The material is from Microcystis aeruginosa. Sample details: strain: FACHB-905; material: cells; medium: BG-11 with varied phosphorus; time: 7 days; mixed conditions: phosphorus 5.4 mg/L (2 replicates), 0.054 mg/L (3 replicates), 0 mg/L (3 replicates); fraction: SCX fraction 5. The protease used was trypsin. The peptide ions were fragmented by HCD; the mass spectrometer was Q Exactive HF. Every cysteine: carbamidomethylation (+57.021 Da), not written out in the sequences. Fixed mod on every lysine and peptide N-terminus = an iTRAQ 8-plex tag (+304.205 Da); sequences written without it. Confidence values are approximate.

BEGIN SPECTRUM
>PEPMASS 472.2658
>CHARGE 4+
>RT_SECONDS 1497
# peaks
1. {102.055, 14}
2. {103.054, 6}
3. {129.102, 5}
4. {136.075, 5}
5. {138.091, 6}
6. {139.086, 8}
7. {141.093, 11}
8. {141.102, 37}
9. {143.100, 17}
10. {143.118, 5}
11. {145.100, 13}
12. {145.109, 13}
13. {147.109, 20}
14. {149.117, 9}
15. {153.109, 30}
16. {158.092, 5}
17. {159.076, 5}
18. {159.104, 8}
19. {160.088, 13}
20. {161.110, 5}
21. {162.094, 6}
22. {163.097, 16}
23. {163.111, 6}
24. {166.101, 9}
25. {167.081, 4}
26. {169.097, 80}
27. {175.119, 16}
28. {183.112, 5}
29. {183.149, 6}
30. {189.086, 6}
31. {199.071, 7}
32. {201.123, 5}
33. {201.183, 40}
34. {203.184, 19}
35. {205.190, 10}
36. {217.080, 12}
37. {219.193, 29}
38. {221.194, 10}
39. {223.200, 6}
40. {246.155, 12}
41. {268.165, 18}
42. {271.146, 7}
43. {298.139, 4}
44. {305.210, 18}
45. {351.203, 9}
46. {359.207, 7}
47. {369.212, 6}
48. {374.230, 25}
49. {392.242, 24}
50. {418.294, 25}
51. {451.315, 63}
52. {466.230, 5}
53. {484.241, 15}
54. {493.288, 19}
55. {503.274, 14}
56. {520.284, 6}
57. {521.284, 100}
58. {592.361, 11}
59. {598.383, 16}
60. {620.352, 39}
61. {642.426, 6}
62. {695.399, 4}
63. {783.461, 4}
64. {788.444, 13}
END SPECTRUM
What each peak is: 451.315 = y1 | 598.383 = y2 | 783.461 = y4 | 392.242 = b1 | 521.284 = b2 | 620.352 = b3 | 788.444 = b5 | 695.399 = y3-NH3 | 503.274 = b2-H2O | 493.288 = a2 | 592.361 = a3 | 268.165 = internal VPA | 369.212 = internal PAVT | 484.241 = internal PAVTD | 102.055 = imm(E) | 305.210 = tag ion
Interpretation: SEVPAVTDANFK 0.99
Formula: C70[13C]14H136N20[15N]2O26
Matched intensity: 38%
Backbone bonds with an ion: 7 of 11
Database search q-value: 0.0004
From protein: Thioredoxin (trxA, B0JMT7)
Position in protein: 2-13
Residues the ladder does not order: P4-A5, V6-D8, A9-N10